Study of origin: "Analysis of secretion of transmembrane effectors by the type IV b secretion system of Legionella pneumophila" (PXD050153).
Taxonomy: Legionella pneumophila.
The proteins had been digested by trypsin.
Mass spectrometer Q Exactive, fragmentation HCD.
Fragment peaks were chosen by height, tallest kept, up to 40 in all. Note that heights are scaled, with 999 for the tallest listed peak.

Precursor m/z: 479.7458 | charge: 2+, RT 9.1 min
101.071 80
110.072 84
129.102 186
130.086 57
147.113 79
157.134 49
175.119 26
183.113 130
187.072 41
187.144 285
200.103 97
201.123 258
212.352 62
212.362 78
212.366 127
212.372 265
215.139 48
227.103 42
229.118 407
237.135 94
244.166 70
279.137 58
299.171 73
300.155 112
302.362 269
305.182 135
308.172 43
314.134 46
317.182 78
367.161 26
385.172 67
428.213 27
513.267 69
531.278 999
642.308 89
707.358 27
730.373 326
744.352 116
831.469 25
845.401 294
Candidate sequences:
1) LDAQPESAK | secure, 99%
Modified residues: none; Formula: C40H67N11O16; Calculated monoisotopic mass: 957.4767 Da; Error: +0.3 ppm; Share of listed intensity explained: 63%; Bond coverage: 6 of 8; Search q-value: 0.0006; Neutral mass: 957.477 Da; Order not shown by the fragments: P5-E6, S7-A8
Fragment matches: 147.113 -> y1 +K; 305.182 -> y3 +SA; 531.278 -> y5 +PE; 730.373 -> y7 +AQ; 845.401 -> y8 +D; 229.118 -> b2 +LD; 300.155 -> b3 +A; 428.213 -> b4 +Q; 129.102 -> y1-H2O; 130.086 -> y1-NH3; 513.267 -> y5-H2O; 642.308 -> y6-NH3; 201.123 -> a2; 187.072 -> int. DA; 200.103 -> int. AQ; 227.103 -> int. PE; 314.134 -> int. PES; 385.172 -> int. PESA; 101.071 -> imm Q